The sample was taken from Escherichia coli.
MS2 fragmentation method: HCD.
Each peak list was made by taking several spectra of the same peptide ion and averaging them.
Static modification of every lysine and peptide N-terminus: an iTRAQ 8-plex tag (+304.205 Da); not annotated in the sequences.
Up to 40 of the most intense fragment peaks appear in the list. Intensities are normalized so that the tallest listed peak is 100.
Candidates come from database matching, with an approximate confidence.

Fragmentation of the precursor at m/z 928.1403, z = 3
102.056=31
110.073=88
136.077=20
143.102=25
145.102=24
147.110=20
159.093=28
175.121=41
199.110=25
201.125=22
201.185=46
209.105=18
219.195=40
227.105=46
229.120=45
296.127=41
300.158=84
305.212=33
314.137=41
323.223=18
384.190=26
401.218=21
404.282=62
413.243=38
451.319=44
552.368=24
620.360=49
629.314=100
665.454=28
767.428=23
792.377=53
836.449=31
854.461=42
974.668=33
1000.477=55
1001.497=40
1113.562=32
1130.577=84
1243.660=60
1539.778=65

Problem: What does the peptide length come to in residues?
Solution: The peptide has 21 residues.

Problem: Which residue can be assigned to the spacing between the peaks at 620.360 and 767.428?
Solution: The separation is 147.068, consistent with phenylalanine (F) at residue mass 147.068.

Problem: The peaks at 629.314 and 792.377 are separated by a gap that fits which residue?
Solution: The two peaks differ by 163.063; this matches tyrosine (Y), residue mass 163.063.

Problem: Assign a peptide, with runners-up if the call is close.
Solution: VTDFSFELPESLIAHYPMPER
ID confidence: 0.99
Not ruled out: -

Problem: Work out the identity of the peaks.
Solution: 102.06 -> immonium E | 110.07 -> immonium H | 136.08 -> immonium Y | 175.12 -> y1 | 199.11 -> int(PE-CO) | 201.13 -> int(SL) | 209.11 -> int(AH) | 227.11 -> int(PE) | 296.13 -> int(PES-H2O) | 305.21 -> cleaved tag | 314.14 -> int(PES) | 384.19 -> y3-NH3 | 401.22 -> y3 | 404.28 -> b1 | 620.36 -> b3 | 629.31 -> y5 | 767.43 -> b4 | 792.38 -> y6 | 836.45 -> b5-H2O | 854.46 -> b5 | 1000.48 -> y8 | 1113.56 -> y9 | 1130.58 -> b7 | 1243.66 -> b8 | 1539.78 -> y13

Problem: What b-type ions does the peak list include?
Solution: b1, b3, b4, b5, b7 and b8.

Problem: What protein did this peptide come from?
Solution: S-adenosylmethionine:tRNA ribosyltransferase-isomerase (queA, P0A7F9), residues 3 to 23.

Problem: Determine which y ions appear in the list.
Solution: y1, y3, y5, y6, y8, y9 and y13.